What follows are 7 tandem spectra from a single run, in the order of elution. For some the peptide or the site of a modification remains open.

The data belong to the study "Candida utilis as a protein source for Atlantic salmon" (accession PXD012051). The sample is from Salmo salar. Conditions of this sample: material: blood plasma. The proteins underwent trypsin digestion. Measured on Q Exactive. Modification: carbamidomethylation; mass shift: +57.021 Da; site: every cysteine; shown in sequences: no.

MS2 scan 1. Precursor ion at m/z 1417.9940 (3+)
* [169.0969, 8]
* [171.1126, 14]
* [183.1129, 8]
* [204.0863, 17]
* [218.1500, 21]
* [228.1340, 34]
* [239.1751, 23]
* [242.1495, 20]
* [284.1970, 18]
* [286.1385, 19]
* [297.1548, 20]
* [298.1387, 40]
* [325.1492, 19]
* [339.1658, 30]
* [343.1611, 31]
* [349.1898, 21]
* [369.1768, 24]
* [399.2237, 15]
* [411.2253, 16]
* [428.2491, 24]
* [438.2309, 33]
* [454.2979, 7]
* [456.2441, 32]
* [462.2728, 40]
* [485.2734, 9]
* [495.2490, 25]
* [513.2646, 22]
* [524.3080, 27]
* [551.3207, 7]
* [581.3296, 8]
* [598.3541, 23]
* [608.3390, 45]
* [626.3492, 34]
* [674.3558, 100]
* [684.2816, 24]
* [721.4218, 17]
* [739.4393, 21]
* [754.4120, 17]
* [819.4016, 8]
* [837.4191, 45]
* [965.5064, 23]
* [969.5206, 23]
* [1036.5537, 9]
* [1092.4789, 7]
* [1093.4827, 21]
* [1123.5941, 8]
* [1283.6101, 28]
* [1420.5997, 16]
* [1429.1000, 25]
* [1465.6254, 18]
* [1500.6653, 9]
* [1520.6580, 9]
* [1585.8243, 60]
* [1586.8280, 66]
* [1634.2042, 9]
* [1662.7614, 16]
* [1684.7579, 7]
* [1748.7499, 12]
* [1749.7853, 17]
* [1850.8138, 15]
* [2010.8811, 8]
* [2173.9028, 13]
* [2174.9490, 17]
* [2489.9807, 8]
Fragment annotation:
y(2): 218.1500
y(3): 349.1898
y(4): 462.2728
y(6): 674.3558
y(7): 837.4191
y(8): 965.5064
y(9): 1036.5537
y(10): 1123.5941
y(11): 1283.6101
y(14): 1662.7614
y(15): 1749.7853
y(16): 1850.8138
y(17): 2010.8811
y(18): 2173.9028
y(25)^2+: 1429.1000
b(2): 171.1126
b(3): 284.1970
b(5): 456.2441
b(6): 513.2646
b(7): 626.3492
b(8): 739.4393
y(7)-18: 819.4016
y(25)-17^2+: 1420.5997
b(5)-18: 438.2309
b(6)-18: 495.2490
b(7)-18: 608.3390
b(8)-18: 721.4218
a(5): 428.2491
a(6): 485.2734
a(7): 598.3541
internal AP: 169.0969
internal QV: 228.1340
internal IQ: 242.1495
internal IGD: 286.1385
internal QAP: 297.1548
internal PAE: 298.1387
internal IGDG: 343.1611
internal APAE: 369.1768
internal LIGD: 399.2237
Suggested sequence: GLIGDGLIQVQVQAPAEAAEDYCTSYTDCSAKYPDLMAK selected as M+3
Conf.: 0.35
Also possible: GLIGDGLIQVQ(deam)VQAPAEAAEDYCTSYTDCSAKYPDLMAK selected as M+2, probability 0.25; GLIGDGLIQVQVQ(deam)APAEAAEDYCTSYTDCSAKYPDLMAK selected as M+2, probability 0.20; GLIGDGLIQ(deam)VQVQAPAEAAEDYCTSYTDCSAKYPDLMAK selected as M+2, probability 0.20
Either deamidation, or the instrument picked a heavier isotope.

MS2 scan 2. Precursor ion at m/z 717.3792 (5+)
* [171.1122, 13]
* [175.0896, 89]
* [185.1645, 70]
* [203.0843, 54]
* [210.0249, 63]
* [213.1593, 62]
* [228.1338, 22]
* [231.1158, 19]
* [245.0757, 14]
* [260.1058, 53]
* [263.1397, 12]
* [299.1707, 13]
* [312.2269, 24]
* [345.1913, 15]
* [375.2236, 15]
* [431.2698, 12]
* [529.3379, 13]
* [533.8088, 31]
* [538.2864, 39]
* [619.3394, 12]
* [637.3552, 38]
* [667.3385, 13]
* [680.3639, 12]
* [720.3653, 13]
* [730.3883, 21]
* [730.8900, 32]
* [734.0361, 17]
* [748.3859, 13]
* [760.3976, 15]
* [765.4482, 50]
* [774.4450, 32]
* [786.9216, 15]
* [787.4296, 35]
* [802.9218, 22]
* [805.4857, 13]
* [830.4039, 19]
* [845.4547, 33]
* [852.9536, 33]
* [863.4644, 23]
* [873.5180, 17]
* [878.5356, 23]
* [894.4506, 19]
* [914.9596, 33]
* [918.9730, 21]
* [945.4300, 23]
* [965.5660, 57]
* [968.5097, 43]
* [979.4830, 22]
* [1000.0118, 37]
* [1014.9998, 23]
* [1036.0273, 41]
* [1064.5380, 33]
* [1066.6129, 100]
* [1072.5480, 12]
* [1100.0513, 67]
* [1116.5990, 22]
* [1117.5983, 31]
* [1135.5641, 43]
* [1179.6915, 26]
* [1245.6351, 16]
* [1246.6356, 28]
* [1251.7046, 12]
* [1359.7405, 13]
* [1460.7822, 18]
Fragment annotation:
y(3): 375.2236
y(4): 538.2864
y(5): 637.3552
y(6): 765.4482
y(7): 878.5356
y(8): 965.5660
y(9): 1066.6129
y(9)^2+: 533.8088
y(10): 1179.6915
b(2): 203.0843
b(3): 260.1058
y(5)-18: 619.3394
a(2): 175.0896
internal GLG: 228.1338
internal AGLG: 299.1707
Suggested sequence: MAGLGLYGHYVRPHVGTYLDEAITSIKVYLDK selected as M+3
Conf.: 0.90
Also possible: n/a

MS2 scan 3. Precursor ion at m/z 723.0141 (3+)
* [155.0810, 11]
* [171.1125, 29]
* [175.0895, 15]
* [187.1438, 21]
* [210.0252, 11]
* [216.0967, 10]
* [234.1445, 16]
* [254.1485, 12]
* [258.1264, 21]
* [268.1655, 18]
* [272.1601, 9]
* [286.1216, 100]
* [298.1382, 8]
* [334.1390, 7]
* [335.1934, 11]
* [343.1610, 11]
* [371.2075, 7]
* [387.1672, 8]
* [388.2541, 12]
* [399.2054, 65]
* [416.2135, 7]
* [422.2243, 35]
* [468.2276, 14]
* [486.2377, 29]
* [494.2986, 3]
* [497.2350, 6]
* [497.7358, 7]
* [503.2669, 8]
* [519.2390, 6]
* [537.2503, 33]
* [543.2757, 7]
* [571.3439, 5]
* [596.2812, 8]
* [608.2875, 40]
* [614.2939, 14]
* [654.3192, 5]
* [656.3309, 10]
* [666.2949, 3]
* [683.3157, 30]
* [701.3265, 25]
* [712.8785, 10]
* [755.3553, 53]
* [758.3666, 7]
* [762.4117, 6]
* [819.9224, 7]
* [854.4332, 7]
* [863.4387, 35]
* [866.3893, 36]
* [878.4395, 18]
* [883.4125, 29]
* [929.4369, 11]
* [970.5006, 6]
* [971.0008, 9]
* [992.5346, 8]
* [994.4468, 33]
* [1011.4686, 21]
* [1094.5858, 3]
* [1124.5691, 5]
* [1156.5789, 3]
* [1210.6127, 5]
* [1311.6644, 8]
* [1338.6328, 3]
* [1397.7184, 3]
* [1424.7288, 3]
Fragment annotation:
y(2): 234.1445
y(3): 335.1934
y(4): 422.2243
y(5): 537.2503
y(6): 608.2875
y(7): 755.3553
y(8): 883.4125
y(9): 1011.4686
b(2): 286.1216
b(3): 399.2054
b(4): 486.2377
b(5): 614.2939
b(6): 701.3265
b(8): 929.4369
y(5)-18: 519.2390
y(8)-17: 866.3893
y(9)-17: 994.4468
y(9)-18^2+: 497.2350
b(4)-18: 468.2276
b(5)-18: 596.2812
b(6)-18: 683.3157
a(2): 258.1264
a(3): 371.2075
internal SQ: 216.0967
internal FAD: 334.1390
internal LDN: 343.1610
internal LSQS: 416.2135
y(9)-18^2+ isotope: 497.7358
Suggested sequence: (+26)-MQLSQSLDNLQQFADSTSK
Conf.: 0.90
Also possible: n/a

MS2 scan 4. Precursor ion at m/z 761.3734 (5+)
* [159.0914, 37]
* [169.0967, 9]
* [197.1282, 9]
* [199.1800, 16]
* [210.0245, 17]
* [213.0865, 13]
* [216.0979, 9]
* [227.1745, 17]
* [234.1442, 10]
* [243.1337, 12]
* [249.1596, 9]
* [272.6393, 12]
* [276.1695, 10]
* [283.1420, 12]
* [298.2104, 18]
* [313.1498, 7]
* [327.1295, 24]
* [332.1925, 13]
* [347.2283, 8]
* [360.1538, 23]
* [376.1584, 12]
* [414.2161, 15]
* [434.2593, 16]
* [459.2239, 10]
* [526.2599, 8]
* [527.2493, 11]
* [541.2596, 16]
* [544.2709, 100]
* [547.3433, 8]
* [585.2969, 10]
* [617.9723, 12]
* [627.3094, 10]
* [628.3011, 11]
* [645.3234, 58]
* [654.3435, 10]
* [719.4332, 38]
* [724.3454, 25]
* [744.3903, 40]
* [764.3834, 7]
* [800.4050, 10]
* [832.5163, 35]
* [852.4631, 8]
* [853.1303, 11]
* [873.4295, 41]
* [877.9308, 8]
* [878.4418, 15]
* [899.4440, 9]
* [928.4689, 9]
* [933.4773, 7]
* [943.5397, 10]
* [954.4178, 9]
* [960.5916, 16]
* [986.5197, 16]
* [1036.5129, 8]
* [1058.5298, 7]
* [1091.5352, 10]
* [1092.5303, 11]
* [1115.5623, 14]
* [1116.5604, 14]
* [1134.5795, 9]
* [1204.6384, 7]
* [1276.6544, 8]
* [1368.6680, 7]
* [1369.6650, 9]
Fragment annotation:
y(3): 332.1925
y(5): 544.2709
y(5)^2+: 272.6393
y(6): 645.3234
y(7): 744.3903
y(16)^2+: 800.4050
b(6): 724.3454
b(12): 1368.6680
b(15)^2+: 873.4295
y(5)-18: 526.2599
y(5)-17: 527.2493
y(6)-18: 627.3094
y(6)-17: 628.3011
b(19)-18^2+: 1092.5303
a(2): 283.1420
internal ASG: 216.0979
internal PASG: 313.1498
internal PDN: 327.1295
internal PFD: 360.1538
internal KPGM: 414.2161
internal PFDV: 459.2239
internal PASGVE: 541.2596
b(12) isotope: 1369.6650
Suggested sequence: YFKPGMPFDVSVYITNP(ox)DNSPASGVEIDVTPDNAK selected as M+2
Conf.: 0.35
Also possible: YFKPGMPFDVSVYITNPDNSP(ox)ASGVEIDVTPDNAK selected as M+2, probability 0.20
Too few site-determining ions to place the modification firmly.

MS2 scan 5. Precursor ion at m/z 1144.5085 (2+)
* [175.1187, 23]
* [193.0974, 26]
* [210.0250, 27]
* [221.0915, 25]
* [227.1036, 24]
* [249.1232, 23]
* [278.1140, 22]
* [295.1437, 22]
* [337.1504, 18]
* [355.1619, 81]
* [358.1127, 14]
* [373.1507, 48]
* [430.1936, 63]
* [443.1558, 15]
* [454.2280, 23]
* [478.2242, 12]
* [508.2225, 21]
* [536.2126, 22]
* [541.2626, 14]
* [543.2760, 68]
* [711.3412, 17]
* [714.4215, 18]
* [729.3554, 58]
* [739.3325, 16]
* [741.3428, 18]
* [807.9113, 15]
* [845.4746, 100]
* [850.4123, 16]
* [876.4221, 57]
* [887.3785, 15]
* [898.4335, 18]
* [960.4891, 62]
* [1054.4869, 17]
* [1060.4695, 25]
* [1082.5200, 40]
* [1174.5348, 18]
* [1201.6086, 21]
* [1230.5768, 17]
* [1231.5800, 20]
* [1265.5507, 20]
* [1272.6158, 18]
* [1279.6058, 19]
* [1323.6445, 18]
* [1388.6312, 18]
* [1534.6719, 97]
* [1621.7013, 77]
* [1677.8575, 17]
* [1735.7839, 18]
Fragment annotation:
y(4): 430.1936
y(5): 543.2760
y(6): 729.3554
y(7): 876.4221
y(13): 1534.6719
y(14): 1621.7013
y(3)-18: 355.1619
y(6)-18: 711.3412
b(4)-18: 373.1507
b(5)-18: 536.2126
internal GY-28: 193.0974
internal GY: 221.0915
Suggested sequence: EGFGYLSPDDTTEFWLGN(-nh3)EK
Conf.: 0.35
Also possible: n/a

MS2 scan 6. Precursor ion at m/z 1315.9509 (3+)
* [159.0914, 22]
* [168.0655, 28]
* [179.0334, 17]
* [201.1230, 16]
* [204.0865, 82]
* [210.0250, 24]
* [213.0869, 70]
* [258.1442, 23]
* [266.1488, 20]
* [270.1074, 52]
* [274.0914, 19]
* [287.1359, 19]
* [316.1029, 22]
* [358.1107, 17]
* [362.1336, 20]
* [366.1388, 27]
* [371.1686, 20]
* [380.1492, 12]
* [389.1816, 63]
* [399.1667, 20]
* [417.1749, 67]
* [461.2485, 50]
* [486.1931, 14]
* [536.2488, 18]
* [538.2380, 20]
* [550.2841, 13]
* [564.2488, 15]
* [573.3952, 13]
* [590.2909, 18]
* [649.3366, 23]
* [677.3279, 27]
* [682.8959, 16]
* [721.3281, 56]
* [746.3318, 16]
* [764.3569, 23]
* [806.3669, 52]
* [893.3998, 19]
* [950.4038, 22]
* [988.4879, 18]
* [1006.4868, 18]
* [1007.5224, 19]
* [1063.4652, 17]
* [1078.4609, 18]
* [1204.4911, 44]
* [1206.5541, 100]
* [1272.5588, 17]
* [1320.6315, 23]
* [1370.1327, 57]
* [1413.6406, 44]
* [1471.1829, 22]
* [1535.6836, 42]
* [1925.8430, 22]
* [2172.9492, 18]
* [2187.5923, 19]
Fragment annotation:
y(3): 461.2485
y(4): 590.2909
y(5): 721.3281
y(7): 950.4038
y(8): 1078.4609
y(9): 1206.5541
y(23)^2+: 1370.1327
y(24)^2+: 1413.6406
b(2): 201.1230
b(7): 764.3569
b(9): 1006.4868
y(2)-17: 258.1442
y(4)-17^2+: 287.1359
b(9)-18: 988.4879
internal PDG: 270.1074
internal PDGF: 417.1749
internal PDGFFL: 677.3279
immonium W: 159.0914
Suggested sequence: LSPDGFFLEISPVSVANEGDYECVIKQNDMEWQK selected as M+1
Conf.: 0.90
Also possible: n/a

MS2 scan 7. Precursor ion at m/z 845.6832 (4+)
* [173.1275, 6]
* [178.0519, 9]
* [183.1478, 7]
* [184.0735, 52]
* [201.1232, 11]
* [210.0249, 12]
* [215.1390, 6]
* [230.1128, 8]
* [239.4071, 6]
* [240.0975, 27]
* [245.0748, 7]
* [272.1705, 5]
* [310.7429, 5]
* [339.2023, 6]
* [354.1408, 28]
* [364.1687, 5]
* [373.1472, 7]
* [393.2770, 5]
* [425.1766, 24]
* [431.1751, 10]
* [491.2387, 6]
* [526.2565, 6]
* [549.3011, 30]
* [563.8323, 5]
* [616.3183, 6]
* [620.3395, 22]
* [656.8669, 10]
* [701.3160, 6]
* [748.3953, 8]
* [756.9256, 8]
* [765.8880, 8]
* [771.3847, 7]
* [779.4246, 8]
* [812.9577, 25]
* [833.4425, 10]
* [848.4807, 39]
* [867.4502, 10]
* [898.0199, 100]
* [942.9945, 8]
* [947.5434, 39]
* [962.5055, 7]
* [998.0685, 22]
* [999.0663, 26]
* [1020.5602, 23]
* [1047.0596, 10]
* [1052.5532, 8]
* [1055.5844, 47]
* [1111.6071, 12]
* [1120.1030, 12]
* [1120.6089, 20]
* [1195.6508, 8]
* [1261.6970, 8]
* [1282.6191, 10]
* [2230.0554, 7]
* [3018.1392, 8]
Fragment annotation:
y(11)^2+: 656.8669
y(14)^2+: 812.9577
y(15)^2+: 848.4807
y(16)^2+: 898.0199
y(17)^2+: 947.5434
y(18)^2+: 998.0685
y(19)^2+: 1055.5844
y(6)-17: 748.3953
y(19)-17^2+: 1047.0596
b(2)-17: 240.0975
b(3)-17: 354.1408
b(4)-17: 425.1766
internal TV-28: 173.1275
internal TV: 201.1232
internal TQ: 230.1128
Suggested sequence: QQNAYGGFSSTQDTVVALQALALYSTRVFSR selected as M+1
Conf.: 0.50
Also possible: QQNAYGGFSSTQ(deam)DTVVALQALALYSTRVFSR, probability 0.10
Either deamidation, or the instrument picked a heavier isotope.